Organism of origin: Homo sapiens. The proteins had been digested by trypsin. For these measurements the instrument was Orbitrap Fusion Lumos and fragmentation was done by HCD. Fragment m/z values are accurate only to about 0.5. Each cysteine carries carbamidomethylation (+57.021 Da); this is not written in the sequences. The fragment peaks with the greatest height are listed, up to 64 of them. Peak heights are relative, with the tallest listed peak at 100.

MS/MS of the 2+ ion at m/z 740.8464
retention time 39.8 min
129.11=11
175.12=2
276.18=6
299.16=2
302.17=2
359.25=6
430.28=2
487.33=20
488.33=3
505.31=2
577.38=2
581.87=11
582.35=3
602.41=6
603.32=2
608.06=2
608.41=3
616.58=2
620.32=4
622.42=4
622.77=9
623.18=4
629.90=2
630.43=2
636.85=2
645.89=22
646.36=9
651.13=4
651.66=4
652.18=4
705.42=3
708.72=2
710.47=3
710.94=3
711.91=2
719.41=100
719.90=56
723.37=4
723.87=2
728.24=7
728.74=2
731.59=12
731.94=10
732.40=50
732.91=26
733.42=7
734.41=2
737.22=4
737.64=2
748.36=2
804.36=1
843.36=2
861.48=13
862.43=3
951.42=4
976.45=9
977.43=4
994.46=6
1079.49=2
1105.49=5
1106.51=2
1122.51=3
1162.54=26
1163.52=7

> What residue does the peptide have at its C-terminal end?
Arginine, R.

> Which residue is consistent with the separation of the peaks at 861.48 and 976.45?
That is a gap of 114.97, so it matches aspartate (D) (residue mass 115.03).

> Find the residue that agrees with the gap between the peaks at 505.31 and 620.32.
Difference 115.01, in line with aspartate (D) (residue mass 115.03).

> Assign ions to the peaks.
| m/z | ion |
|---|---|
| 175.12 | y1 |
| 302.17 | b2-NH3 |
| 430.28 | y4 |
| 487.33 | y5 |
| 505.31 | b4 |
| 581.87 | y11++ |
| 620.32 | b5 |
| 645.89 | y12++ |
| 731.94 | prec-H2O++ |
| 861.48 | y8 |
| 976.45 | y9 |
| 994.46 | b8 |
| 1122.51 | b10 |
| 1162.54 | y11 |
| 1163.52 | y11 M+1 |

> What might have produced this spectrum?
[Carbamyl]-FKGEDKMDGAPSR (confidence 0.85)